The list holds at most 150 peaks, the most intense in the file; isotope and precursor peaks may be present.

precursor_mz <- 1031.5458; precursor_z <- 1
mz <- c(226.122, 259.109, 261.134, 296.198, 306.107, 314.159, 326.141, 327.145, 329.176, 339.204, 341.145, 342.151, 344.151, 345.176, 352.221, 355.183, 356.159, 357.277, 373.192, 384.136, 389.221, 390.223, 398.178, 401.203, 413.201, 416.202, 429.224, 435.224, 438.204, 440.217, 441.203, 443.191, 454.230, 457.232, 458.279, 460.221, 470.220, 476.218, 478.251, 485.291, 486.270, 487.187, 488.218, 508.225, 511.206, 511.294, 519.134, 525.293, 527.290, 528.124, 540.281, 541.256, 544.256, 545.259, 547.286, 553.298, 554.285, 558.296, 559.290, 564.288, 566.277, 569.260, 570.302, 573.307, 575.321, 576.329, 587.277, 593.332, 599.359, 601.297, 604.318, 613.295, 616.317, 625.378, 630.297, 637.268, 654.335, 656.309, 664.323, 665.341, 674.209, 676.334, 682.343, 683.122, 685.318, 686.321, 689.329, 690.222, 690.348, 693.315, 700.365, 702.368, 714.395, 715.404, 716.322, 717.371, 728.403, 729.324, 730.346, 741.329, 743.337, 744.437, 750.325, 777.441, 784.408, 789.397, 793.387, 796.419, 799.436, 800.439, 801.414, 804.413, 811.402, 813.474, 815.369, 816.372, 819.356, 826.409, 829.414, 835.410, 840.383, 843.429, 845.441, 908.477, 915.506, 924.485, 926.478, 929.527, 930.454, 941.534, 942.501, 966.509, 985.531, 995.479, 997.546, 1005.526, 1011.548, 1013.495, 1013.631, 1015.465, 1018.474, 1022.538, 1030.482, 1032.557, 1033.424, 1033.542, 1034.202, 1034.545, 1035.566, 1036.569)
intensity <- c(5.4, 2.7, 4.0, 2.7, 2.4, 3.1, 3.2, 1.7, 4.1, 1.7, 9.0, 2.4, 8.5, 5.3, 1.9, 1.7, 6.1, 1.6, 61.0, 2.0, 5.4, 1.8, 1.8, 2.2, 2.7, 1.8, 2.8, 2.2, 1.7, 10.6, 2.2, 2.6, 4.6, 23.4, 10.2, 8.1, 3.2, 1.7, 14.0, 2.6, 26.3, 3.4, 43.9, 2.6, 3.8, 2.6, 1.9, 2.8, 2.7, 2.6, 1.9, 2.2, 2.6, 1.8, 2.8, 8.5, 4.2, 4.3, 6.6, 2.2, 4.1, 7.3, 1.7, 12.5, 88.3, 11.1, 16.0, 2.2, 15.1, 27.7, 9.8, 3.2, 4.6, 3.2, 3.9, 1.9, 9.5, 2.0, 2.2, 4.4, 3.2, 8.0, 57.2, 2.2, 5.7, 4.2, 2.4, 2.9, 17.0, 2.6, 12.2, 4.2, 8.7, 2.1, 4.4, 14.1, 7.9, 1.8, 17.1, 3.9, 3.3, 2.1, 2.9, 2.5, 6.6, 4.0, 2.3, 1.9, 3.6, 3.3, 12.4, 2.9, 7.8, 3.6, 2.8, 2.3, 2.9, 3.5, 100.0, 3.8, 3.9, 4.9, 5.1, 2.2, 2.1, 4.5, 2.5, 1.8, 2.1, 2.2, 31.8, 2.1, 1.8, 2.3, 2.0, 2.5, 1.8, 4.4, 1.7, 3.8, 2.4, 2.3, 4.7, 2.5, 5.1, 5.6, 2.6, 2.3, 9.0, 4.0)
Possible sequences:
- IEVDPQFIA (0.99)
Elemental formula: C48H74N10O15
Precursor error: +4.9 ppm
Matched intensity: 50%
Backbone bonds with an ion: 6 of 8
From protein: Protein bicaudal C homolog 1 (BICC1, Q9H694)
Position in protein: 364-372
Neutral mass: 1030.539 Da
Peak identities: y5 (575.32) | y6 (690.35) | b4 (457.23) | b5 (554.29) | b6 (682.34) | b7 (829.41) | b8 (942.50) | y5-NH3 (558.30) | b6-H2O (664.32) | b7-H2O (811.40) | b8-H2O (924.49) | a7 (801.41) | internal EVD-H2O (326.14) | internal DPQ (341.15) | internal EVD (344.15) | internal PQF (373.19) | internal QFI (389.22) | internal VDPQ (440.22) | internal EVDP (441.20) | internal PQFI (486.27) | internal DPQF (488.22) | internal DPQ isotope (342.15) | internal QFI isotope (390.22) | y5 isotope (576.33)

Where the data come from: This sample is of Homo sapiens origin. Experimental condition: material: pancreatic islets; clinical group: non-diabetic donor; treatment: none (untreated); extract: HLA class I-bound peptides (W6/32 immunoprecipitation). The peptides were analyzed without enzymatic digestion. The data come from timsTOF SCP.